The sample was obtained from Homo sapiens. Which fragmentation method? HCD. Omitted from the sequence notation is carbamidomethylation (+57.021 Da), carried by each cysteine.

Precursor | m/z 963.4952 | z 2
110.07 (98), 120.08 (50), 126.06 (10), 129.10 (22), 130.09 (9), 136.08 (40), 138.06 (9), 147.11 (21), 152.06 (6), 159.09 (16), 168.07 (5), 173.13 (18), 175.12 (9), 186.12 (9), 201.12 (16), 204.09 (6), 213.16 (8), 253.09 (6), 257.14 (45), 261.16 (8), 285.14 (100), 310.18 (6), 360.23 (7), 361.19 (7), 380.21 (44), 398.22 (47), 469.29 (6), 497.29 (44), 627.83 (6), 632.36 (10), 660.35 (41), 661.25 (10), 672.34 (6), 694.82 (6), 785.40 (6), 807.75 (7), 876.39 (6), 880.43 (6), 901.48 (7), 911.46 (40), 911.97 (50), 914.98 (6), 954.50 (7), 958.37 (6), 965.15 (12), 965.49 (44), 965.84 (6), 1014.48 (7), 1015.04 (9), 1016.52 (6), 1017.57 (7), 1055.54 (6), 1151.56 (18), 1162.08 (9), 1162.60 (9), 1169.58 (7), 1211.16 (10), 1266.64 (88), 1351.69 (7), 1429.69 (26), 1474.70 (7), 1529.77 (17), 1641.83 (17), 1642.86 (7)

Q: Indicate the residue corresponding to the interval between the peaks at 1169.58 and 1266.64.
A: Delta = 97.06; match: proline (P) (residue mass 97.05).

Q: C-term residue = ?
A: K (lysine).

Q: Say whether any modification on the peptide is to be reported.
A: No reportable modification.

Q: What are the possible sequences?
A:
1. HFIVYPPESAIQFSYK	99%

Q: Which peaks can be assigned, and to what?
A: imm. H = 110.07, imm. F = 120.08, y1-H2O = 129.10, y1-NH3 = 130.09, imm. Y = 136.08, y1 = 147.11, internal-IV = 213.16, a2 = 257.14, internal-FI = 261.16, b2 = 285.14, y2 = 310.18, internal-FIV = 360.23, b3-H2O = 380.21, b3 = 398.22, a4 = 469.29, b4 = 497.29, b11^2 = 627.83, a5 = 632.36, b5 = 660.35, y5 = 672.34, prec-H2O^2 = 954.50, b8-H2O = 965.49, y10-H2O = 1151.56, y10 = 1169.58, y11 = 1266.64, y12 = 1429.69, b13 = 1529.77, y14 = 1641.83